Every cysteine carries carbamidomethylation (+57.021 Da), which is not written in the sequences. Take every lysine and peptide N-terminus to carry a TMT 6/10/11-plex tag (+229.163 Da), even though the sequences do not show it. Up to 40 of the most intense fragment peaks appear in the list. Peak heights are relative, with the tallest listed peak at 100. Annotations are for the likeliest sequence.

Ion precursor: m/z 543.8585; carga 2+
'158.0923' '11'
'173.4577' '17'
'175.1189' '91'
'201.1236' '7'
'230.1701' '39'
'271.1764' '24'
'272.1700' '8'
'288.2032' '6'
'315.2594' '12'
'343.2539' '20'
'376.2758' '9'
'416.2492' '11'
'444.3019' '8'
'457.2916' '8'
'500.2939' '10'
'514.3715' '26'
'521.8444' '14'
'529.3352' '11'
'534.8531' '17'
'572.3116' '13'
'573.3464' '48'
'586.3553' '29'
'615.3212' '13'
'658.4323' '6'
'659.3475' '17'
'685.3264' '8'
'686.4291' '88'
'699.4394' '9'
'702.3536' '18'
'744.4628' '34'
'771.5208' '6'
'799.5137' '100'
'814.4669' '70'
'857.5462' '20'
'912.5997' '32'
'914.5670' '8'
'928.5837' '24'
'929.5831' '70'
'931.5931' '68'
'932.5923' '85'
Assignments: 175.1189 [y1], 288.2032 [y2], 514.3715 [y4], 744.4628 [y6], 343.2539 [b1], 444.3019 [b2], 573.3464 [b3], 686.4291 [b4], 799.5137 [b5], 912.5997 [b6], 158.0923 [y1-NH3], 271.1764 [y2-NH3], 315.2594 [a1], 658.4323 [a4], 771.5208 [a5], 534.8531 [prec-H2O 2+], 230.1701 [tag ion]
Top candidate: LTELLLR
Match confidence: high
Other possibilities: none close
Modified residues: only the fixed ones
Molecular formula: C47[13C]4H92N11[15N]O13
Precursor mass error: +1.2 ppm
Intensity explained: 51%
Neutral mass: 1085.702 Da
Residues the ladder does not order: none

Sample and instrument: Source organism: Homo sapiens. Conditions of this sample: material: sperm from semen; clinical group: normal. The peptides result from digestion with trypsin. Recorded with HCD fragmentation (instrument: Orbitrap Fusion).